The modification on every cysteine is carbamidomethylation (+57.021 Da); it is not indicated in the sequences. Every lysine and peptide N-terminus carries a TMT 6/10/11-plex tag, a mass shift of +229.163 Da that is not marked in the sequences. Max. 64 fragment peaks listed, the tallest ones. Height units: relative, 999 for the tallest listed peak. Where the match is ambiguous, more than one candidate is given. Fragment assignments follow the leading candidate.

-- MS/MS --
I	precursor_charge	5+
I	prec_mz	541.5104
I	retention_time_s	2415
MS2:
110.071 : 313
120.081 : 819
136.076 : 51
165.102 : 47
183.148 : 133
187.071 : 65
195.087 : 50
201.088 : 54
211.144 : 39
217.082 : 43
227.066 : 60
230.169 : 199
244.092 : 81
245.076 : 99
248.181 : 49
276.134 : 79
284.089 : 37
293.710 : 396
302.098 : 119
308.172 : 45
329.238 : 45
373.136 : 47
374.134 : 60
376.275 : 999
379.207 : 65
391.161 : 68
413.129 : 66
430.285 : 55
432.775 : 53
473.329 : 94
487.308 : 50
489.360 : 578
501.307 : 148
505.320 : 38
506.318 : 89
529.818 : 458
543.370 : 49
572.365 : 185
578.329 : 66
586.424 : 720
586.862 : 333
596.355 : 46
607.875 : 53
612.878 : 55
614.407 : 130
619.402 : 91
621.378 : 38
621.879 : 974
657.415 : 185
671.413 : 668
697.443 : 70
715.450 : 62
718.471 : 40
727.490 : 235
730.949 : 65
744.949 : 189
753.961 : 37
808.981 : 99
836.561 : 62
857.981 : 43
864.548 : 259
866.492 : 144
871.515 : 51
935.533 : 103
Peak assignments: y1 376.275 | y2 489.360 | y3++ 293.710 | y4 715.450 | b1 329.238 | b2 430.285 | b3 543.370 | b4 614.407 | b5 727.490 | b6 864.548 | b6++ 432.775 | b7++ 501.307 | b8++ 529.818 | b10++ 621.879 | b11++ 671.413 | b12++ 744.949 | b13++ 808.981 | b14++ 866.492 | y4-H2O 697.443 | b10-H2O++ 612.878 | b14-NH3++ 857.981 | int(PL-CO) 183.148 | int(EG) 187.071 | int(HG) 195.087 | int(AE) 201.088 | int(PL) 211.144 | int(DE-CO) 217.082 | int(DE-H2O) 227.066 | int(QD) 244.092 | int(DE) 245.076 | int(FQ) 276.134 | int(DEG-H2O) 284.089 | int(DEG) 302.098 | int(HGL) 308.172 | int(QDE) 373.136 | int(HGLA) 379.207 | int(FQD) 391.161 | H immonium 110.071 | F immonium 120.081 | tag ion 230.169
Peptide call: VTIALHHGLAVFQDEGAEPLK
ID confidence: firm
Chemical formula: C118[13C]8H201N29[15N]2O34; Precursor mass error: -0.2 ppm; Explained intensity: 76%; Bond coverage: 17 of 20; Precursor neutral mass: 2702.516 Da; Specificity: one end was not made by the enzyme; Stretches of unproven order: L9-A10, E15-A17

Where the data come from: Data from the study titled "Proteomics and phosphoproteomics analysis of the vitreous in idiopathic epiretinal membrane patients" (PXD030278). This one is from Homo sapiens. Recorded for this sample: material: vitreous humor. Digestion enzyme: trypsin. The instrument in this experiment was Orbitrap Exploris 480; ions were fragmented by HCD.